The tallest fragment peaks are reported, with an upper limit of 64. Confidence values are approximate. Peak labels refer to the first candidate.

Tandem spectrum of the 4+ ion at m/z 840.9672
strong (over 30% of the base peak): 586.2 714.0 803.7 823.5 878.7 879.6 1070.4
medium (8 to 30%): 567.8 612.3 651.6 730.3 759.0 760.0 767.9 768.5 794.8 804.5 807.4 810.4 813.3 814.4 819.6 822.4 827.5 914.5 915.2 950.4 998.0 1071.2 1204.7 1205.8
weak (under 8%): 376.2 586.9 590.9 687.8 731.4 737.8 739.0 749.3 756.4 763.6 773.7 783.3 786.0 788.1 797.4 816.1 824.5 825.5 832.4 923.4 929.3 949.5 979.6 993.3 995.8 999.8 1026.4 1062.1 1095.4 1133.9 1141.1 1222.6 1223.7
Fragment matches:
376.2: y1
651.6: y8 2+
714.0: y19 3+
730.3: y10 2+
759.0: y11 2+ or b19-H2O 2+
767.9: b19 2+
803.7: b20 2+
823.5: b10
824.5: b10 13C
878.7: y14 2+ or b22-H2O 2+
949.5: y16 2+
1070.4: y19 2+
1204.7: y7
1222.6: b15
Match: LASVPAGGAVAVSAAPGSAAPAAGSAPAAAEEK(+229.16)K(+229.16)
Chance of being right: 0.99
Alternative assignments: -
Molecular formula: C141[13C]8H248N38[15N]2O47
Share of listed intensity explained: 43%
Backbone bonds with an ion: 9 of 33
Source protein: Large ribosomal subunit protein P2 (RPLP2, P05387)
Position in protein: 62-95
Neutral mass: 3359.840 Da
Order not shown by the fragments: L1-V10, A11-A15, P16-S18, P21-G24, S25-A26, A28-K33

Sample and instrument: The sample under study is from Homo sapiens. Sample details: fraction: 18. For digestion, trypsin was used. Instrument: Orbitrap Fusion Lumos; fragmentation: CID. The fragment scans are low resolution (about ±0.5 m/z).